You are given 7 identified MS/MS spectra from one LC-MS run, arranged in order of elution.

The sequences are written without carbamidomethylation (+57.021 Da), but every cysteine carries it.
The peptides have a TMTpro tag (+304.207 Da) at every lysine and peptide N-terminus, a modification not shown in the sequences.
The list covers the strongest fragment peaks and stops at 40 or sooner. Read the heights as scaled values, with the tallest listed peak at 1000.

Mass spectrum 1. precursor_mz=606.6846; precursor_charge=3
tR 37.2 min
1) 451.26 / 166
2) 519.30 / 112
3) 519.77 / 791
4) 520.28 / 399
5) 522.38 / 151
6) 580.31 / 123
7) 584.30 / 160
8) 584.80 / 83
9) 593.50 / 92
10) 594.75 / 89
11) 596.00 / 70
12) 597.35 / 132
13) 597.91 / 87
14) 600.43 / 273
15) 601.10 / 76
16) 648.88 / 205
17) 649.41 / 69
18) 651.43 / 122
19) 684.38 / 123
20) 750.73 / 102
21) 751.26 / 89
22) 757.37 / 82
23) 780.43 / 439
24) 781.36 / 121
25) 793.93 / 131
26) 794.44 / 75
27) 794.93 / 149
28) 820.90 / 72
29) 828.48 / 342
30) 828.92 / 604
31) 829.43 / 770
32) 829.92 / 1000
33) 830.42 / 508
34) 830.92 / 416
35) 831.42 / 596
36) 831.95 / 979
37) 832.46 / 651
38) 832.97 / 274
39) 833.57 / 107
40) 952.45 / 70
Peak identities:
y1+ +K: 451.26
y2+ +A: 522.38
y3+ +E: 651.43
y4+ +E: 780.43
y6+ +GD: 952.45
b4++: 519.77
b5++ +E: 584.30
b6++ +E: 648.88
b7++ +A: 684.38
y4+ M+1: 781.36
Match: KEGDEEAK
Probability correct: 99%

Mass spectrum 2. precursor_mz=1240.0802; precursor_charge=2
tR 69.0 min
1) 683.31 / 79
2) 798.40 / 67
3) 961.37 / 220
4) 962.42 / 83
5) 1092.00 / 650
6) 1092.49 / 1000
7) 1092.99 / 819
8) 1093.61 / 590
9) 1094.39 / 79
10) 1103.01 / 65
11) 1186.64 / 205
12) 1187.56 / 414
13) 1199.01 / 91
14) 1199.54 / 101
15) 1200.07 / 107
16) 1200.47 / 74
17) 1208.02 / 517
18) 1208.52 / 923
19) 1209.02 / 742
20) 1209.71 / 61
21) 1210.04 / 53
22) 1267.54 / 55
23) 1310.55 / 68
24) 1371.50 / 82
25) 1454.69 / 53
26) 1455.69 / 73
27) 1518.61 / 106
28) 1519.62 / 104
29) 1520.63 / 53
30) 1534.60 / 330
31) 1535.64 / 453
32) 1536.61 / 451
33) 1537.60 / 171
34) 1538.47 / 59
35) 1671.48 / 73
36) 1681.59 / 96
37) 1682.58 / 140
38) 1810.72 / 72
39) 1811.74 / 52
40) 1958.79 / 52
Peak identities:
y4+: 798.40
y9+: 1371.50
y10+ +F: 1518.61
b4+: 683.31
b6+ +YD: 961.37
b12+: 1681.59
b13+ +E: 1810.72
y8-NH3+: 1267.54
b6+ M+1: 962.42
y10+ M+1: 1519.62
b13+ M+1: 1811.74
Match: GYSAYDFSNQEDEM(ox)AK
Probability correct: 90%

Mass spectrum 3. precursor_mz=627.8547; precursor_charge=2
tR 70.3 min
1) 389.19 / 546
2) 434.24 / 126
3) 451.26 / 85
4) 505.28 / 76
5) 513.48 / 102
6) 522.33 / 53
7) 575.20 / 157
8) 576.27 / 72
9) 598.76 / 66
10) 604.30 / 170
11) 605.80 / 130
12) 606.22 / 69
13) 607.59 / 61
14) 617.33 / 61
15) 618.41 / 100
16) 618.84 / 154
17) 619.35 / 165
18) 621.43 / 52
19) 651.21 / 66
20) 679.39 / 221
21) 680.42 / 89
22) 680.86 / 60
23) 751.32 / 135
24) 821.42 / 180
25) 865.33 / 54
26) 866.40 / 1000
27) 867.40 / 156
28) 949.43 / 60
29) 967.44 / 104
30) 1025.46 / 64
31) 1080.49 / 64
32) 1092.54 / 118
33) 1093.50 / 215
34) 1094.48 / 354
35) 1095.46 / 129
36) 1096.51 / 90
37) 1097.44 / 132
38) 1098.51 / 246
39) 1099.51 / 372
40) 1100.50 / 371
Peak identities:
y3+ +TLR: 389.19
y5+ +FD: 651.21
y7+ +AV: 821.42
b1+ +E: 434.24
b2+ +A: 505.28
b3+ +V: 604.30
b4+ +F: 751.32
b5+ +D: 866.40
b6+ +T: 967.44
b7+ +L: 1080.49
b6-H2O+: 949.43
parent-H2O++: 618.84
b5+ M+1: 867.40
Match: EAVFDTLR
Probability correct: 99%

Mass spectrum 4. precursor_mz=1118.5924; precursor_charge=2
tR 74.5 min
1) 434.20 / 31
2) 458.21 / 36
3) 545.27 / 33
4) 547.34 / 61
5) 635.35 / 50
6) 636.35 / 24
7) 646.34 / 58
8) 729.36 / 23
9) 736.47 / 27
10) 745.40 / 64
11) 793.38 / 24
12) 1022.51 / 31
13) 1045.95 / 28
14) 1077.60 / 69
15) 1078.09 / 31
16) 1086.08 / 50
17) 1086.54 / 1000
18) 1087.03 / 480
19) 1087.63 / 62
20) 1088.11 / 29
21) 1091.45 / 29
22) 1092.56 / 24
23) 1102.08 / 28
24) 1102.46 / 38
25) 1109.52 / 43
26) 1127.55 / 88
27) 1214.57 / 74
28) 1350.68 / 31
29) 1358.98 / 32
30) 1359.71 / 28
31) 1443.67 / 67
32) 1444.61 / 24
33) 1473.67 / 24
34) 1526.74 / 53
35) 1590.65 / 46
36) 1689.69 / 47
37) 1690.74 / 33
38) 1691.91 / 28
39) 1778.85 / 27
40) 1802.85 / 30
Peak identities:
y4+: 458.21
y5+ +S: 545.27
y7+ +SL: 745.40
y11+: 1127.55
y12+ +S: 1214.57
y14+ +TQ: 1443.67
y15+ +M(ox): 1590.65
y16+ +V: 1689.69
y17+ +I: 1802.85
b1+ +E: 434.20
b2+ +I: 547.34
b3+ +V: 646.34
b4+ +M(ox): 793.38
b6+ +TQ: 1022.51
b13+: 1691.91
b14+ +S: 1778.85
b7-H2O+: 1091.45
b11-H2O+: 1473.67
a10+: 1350.68
y14+ M+1: 1444.61
y16+ M+1: 1690.74
Match: EIVM(ox)TQSPATLSLSPGER
Probability correct: 99%

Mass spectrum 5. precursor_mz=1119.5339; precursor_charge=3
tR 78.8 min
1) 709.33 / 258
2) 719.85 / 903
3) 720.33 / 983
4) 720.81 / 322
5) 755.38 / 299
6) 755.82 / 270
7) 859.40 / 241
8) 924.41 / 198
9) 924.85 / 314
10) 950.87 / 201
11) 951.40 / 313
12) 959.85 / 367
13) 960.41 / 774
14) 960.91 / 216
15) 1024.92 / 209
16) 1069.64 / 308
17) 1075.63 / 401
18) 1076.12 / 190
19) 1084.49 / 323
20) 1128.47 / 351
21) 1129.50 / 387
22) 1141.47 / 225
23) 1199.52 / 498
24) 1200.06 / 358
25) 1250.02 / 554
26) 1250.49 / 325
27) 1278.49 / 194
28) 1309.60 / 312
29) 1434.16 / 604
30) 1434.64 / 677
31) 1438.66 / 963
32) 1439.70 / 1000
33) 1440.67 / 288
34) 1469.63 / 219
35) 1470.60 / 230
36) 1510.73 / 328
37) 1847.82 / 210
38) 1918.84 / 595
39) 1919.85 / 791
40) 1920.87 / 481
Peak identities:
y8+: 859.40
y9+ +T: 960.41
y11+ +PA: 1128.47
y14+ +PGR: 1438.66
y14++: 719.85
y15++ +A: 755.38
y20++: 1024.92
y29++: 1470.60
b3+ +LYQ: 709.33
b7+: 1084.49
b8+ +G: 1141.47
b10+ +PA: 1309.60
b11+ +C: 1469.63
b15+: 1847.82
b15++: 924.85
b16+ +A: 1918.84
b16++: 959.85
b21++: 1199.52
b22++ +T: 1250.02
b23++ +G: 1278.49
b26++ +PTI: 1434.16
b16-H2O++: 950.87
y14+ M+1: 1439.70
b16+ M+1: 1919.85
Match: LYQGGCTGPACGTGYAPGRPATGPTIEEVD
Probability correct: 90%

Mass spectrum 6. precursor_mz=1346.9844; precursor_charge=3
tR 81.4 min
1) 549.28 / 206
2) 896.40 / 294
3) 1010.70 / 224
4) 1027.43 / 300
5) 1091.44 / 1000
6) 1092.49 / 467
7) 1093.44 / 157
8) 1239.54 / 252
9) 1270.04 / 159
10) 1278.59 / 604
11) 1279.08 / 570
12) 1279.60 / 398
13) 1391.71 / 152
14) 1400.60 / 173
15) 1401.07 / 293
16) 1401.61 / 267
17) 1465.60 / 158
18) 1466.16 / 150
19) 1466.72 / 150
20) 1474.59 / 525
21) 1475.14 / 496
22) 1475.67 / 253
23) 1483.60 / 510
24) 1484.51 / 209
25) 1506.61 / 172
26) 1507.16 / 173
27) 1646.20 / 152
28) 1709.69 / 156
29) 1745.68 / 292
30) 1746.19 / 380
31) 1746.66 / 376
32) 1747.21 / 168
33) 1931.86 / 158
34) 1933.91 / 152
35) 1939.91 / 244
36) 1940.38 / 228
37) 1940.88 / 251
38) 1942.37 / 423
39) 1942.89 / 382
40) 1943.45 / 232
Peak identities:
y10+: 1091.44
y15+: 1709.69
y19++: 1278.59
y21++ +ED: 1401.07
y23++ +PD: 1507.16
y25++ +FM: 1646.20
y27++ +TV: 1746.19
b2+ +ED: 549.28
b5+ +TVF: 896.40
b6+ +M: 1027.43
b8+ +PD: 1239.54
b10+ +ED: 1483.60
b19++: 1474.59
y21-H2O++: 1391.71
b10-H2O+: 1465.60
y19-NH3++ or y19-H2O++: 1270.04
b19-NH3++ or b19-H2O++: 1466.16
y10+ M+1: 1092.49
b10+ M+1: 1484.51
Match: EDTVFMPDEDERKEYILNDTGCHYVGAAR
Probability correct: 90%

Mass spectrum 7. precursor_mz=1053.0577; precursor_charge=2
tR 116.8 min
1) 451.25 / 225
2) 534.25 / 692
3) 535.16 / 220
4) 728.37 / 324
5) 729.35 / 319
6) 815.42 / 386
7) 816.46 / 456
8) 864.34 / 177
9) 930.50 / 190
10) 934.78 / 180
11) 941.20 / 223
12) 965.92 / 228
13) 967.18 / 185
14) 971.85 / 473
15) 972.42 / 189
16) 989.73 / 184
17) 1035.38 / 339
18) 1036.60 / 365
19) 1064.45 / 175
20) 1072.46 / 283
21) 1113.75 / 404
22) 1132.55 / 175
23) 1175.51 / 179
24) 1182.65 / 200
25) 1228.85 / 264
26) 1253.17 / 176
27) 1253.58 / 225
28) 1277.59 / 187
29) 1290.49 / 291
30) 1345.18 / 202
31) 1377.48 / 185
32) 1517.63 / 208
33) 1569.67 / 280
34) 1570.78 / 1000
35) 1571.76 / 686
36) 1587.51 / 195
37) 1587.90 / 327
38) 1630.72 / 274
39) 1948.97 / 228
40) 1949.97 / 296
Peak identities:
y6+: 815.42
y7+ +D: 930.50
y12+: 1517.63
y13+ +L: 1630.72
b5+: 816.46
b8+ +EDD: 1175.51
b9+ +D: 1290.49
Match: AVLLDEDDDLWVELR
Probability correct: 90%

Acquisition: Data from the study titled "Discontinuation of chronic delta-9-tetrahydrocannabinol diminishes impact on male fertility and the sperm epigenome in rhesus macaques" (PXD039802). The sample under study is from Macaca mulatta. Sample details: run type: fraction series; material: seminal fluid; mixed conditions: pre-THC, moderate THC, heavy THC and post-discontinuation samples plus pooled reference. Enzymatic digestion was performed using trypsin. Acquisition was done on Orbitrap Fusion. MS2 resolution: low (0.5 m/z tolerance).